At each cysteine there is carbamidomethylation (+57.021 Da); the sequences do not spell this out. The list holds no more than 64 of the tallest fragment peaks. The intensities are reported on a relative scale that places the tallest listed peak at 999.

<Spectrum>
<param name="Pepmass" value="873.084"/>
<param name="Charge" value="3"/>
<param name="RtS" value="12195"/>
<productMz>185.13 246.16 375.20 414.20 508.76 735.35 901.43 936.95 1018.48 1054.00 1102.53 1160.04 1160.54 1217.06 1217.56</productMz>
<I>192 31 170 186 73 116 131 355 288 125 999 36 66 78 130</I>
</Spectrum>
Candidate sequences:
* LANDPAYAEELADLDQRIEDEAR	90%
Modifications: none; Calculated monoisotopic mass: 2616.2304 Da; Matched intensity: 96%; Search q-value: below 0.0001; Protein: GTPase Obg (obg, Q88Q08); Location: 339-361; Order taken from the database: L1-A2, E9-D15, Q16-D20, A22-R23
Fragment assignments:
185.13	b2
246.16	y2
375.20	y3
414.20	b4
508.76	y8(2+)
901.43	y15(2+)
936.95	y16(2+)
1018.48	y17(2+)
1054.00	y18(2+)
1102.53	y19(2+)
1160.04	y20(2+)
1160.54	y20(2+)+i
1217.06	y21(2+)
1217.56	y21(2+)+i

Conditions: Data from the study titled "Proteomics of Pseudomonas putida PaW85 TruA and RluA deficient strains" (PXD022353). The sample analysed here came from Pseudomonas putida KT2440. Conditions of this sample: strain: PaW85 (KT2440 isogenic); material: whole cells; genotype: wild type; medium: M9 glucose + casamino acids; time: mid-log phase. The peptides result from digestion with trypsin. Acquisition instrument: LTQ Orbitrap XL.